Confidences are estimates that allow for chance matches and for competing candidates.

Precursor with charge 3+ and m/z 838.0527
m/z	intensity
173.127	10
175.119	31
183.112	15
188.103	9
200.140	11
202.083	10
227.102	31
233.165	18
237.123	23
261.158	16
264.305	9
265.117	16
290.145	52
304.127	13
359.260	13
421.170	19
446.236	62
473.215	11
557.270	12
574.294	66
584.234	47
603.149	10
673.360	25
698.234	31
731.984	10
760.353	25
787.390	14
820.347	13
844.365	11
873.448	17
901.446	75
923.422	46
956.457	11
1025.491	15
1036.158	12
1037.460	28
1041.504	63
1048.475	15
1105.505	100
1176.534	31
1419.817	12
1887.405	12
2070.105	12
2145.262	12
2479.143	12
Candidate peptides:
#1 YTGFDPEIGGPTTAGM[+15.9949]NNVQGVDR (prob. 0.99)
Error: +1.1 ppm; Bonds covered: 14 of 23; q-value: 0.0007; Neutral mass: 2511.136 Da
What each peak is: y10 1105.505, y8 901.446, y5 574.294, y10-CH4SO 1041.504, y4 446.236, y2 290.145, b5 584.234, b8 923.422, y11 1176.534, y1 175.119, int PE 227.102, b10 1037.460, y6 673.360, a2 237.123, int TGFD 421.170, b2 265.117, y9 1048.475, y7 787.390, b3-H2O 304.127, y5-NH3 557.270, y19-NH3++ 956.457

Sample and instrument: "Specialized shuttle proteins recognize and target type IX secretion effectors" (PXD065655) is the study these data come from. Taxonomy: Flavobacterium johnsoniae. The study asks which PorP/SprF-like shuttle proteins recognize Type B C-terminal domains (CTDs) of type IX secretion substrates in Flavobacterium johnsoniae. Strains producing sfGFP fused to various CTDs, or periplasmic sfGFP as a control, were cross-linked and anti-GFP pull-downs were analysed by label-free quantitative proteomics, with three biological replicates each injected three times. Recorded for this sample: strain: CJ1827 (streptomycin-resistant derivative of ATCC 17061); material: cell lysate; medium: Casitone Yeast Extract (CYE); extract: anti-GFP co-immunoprecipitation after DSSO cross-linking. The protein sample was treated with trypsin for digestion. Tandem mass spectra were obtained on Q Exactive Plus. Fragment m/z values are singly charged equivalents where a charge could be assigned, and as recorded otherwise.